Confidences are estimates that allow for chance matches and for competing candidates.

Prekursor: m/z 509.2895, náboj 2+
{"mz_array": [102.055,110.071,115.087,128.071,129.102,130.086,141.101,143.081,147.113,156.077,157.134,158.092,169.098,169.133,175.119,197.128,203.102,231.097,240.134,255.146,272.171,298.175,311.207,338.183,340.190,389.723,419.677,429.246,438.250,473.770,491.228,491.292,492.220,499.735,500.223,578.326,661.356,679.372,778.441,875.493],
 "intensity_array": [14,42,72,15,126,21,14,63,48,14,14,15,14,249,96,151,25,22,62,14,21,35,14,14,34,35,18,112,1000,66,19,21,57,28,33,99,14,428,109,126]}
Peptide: AAPVTSSTKR
Est. probability: 0.99
PTMs: none; Molecular formula: C42H76N14O15; Calculated mass: 1016.5615 Da; Mass error: +2.9 ppm; Measured neutral mass: 1016.564 Da; Residues the ladder does not order: S7-K9
Fragment assignments: {"438.250": "y8^2", "679.372": "y6", "169.133": "internal-PV-CO", "197.128": "internal-PV", "875.493": "y8", "429.246": "y8-H2O^2", "778.441": "y7", "578.326": "y5", "175.119": "y1", "115.087": "a2", "473.770": "y9^2", "143.081": "b2", "240.134": "b3", "298.175": "internal-PVT", "389.723": "y7^2", "340.190": "y6^2", "491.292": "y4", "158.092": "y1-NH3", "661.356": "y6-H2O", "141.101": "internal-AP-CO", "169.098": "internal-AP"}

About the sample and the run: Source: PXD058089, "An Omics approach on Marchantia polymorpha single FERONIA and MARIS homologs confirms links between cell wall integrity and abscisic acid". The sample was sourced from Marchantia polymorpha. Experimental condition: run type: fraction series; material: thallus with rhizoids; pooled conditions: Tak-1, Tak-2, Mpfer-1, Mpmri-1; extract: strong cation exchange fractionation; fraction: SCX fraction 7. The protein sample was treated with trypsin for digestion. Which instrument and fragmentation? Q Exactive Plus and HCD.